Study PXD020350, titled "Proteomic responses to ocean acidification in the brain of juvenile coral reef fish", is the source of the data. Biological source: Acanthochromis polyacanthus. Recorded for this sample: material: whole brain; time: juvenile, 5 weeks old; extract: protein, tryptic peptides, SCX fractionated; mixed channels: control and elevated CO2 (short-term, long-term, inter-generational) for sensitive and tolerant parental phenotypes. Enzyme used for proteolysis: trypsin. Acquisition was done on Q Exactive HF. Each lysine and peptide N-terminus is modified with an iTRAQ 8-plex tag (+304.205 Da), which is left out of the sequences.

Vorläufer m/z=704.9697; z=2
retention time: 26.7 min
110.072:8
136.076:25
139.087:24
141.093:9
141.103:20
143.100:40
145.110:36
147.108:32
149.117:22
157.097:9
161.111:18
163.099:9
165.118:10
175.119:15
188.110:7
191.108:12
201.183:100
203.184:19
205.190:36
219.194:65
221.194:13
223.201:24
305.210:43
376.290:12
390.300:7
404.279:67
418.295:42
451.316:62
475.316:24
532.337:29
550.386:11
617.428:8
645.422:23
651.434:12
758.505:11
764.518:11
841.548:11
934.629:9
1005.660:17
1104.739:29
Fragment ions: 451.316 y1, 550.386 y2, 651.434 y3, 764.518 y4, 934.629 y6, 1005.660 y7, 404.279 b1, 475.316 b2, 532.337 b3, 645.422 b4, 758.505 b5, 841.548 b6-H2O, 376.290 a1, 617.428 a4, 305.210 cleaved tag
Candidate: VAGILTVK [confident]
Modifications: only the fixed ones | Chemical formula: C51[13C]14H117N15[15N]2O16 | Error: -1.9 ppm | Intensity explained: 36% | Backbone bonds with an ion: 7 of 7 | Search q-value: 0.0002 | Precursor neutral mass: 1407.925 Da | Order not fixed by the main ion series: none